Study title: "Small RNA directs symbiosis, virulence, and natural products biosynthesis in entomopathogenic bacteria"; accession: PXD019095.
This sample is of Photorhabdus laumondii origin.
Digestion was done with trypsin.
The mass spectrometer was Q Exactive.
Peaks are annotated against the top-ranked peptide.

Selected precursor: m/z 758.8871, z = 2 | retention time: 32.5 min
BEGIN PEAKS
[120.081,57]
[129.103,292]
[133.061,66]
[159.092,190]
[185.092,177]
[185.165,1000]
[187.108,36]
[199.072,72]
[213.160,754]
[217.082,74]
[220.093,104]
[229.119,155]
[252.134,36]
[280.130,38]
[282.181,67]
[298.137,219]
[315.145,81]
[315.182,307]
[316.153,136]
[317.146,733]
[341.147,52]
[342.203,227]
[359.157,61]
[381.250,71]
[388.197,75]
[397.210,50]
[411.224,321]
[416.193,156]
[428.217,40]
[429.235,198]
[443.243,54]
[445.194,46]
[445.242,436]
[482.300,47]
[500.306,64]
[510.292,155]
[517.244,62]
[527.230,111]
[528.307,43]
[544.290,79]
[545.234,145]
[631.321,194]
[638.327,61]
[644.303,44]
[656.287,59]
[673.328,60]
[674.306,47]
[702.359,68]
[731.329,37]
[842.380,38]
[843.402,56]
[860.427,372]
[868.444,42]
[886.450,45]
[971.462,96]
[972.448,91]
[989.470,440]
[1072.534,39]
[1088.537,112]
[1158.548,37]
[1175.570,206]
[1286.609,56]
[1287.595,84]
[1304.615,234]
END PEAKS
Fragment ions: y1 (133.06); y2 (220.09); y3 (317.15); y4 (445.24); y5 (631.32); y6 (702.36); y8 (860.43); y9 (989.47); y10 (1088.54); y11 (1175.57); y12 (1304.62); b2 (213.16); b3 (342.20); b4 (429.24); b5 (528.31); b9 (886.45); b10 (1072.53); y4-NH3 (428.22); y8-NH3 (843.40); y9-H2O (971.46); y9-NH3 (972.45); y11-NH3 (1158.55); y12-H2O (1286.61); y12-NH3 (1287.60); y12-NH3++ (644.30); b4-H2O (411.22); b5-H2O (510.29); b9-H2O (868.44); a2 (185.17); a5 (500.31); internal PS (185.09); internal SV (187.11); internal ES-H2O (199.07); internal ES (217.08); internal VE (229.12); internal VES-H2O (298.14); internal GAW (315.15); internal WK (315.18); internal VES (316.15); internal ETGA (359.16); internal TGAW (416.19); internal GAWK (443.24); internal ESVE (445.19); imm W (159.09)
Leading candidate: LVESVETGAWKPSN
Match confidence: almost certain, 99%
Modifications: none; Formula: C67H105N17O23; Precursor mass error: +1.8 ppm; Backbone bonds with an ion: 11 of 13; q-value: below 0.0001; Species: Photorhabdus laumondii; Stretches of unproven order: L1-V2, T7-G8